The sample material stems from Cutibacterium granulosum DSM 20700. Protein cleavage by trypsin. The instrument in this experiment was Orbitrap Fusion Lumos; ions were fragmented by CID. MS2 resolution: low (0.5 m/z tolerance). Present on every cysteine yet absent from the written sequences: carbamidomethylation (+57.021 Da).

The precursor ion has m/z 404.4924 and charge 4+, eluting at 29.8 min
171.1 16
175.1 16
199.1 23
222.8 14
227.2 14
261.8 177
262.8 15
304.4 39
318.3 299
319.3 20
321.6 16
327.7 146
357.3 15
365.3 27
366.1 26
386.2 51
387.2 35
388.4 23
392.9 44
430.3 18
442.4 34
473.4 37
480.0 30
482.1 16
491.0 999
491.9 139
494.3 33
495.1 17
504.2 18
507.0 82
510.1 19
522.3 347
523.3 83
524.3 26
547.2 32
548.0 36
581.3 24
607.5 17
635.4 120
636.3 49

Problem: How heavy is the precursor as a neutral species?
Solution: Mass (neutral) 1613.940 Da, computed as (m/z − 1.00728) × 4.

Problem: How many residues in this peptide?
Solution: It contains 15 residues.

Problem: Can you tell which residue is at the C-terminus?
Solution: Arginine, i.e. R.

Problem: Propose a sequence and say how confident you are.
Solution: PTSVHLPVTARPALR
Confidence in the match: almost certain
Alternatives: none in contention

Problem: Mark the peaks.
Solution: y9^2+ at 491.0, b5 at 522.3, b6^2+ at 318.3, b5^2+ at 261.8, y9^3+ at 327.7, b6 at 635.4, b5 iso1 at 523.3, y14^3+ at 507.0, b6 iso1 at 636.3, y7^2+ at 392.9, y8^2+ at 442.4, y10^2+ at 547.2, b2 at 199.1

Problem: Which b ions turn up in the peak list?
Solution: b2, b5 and b6.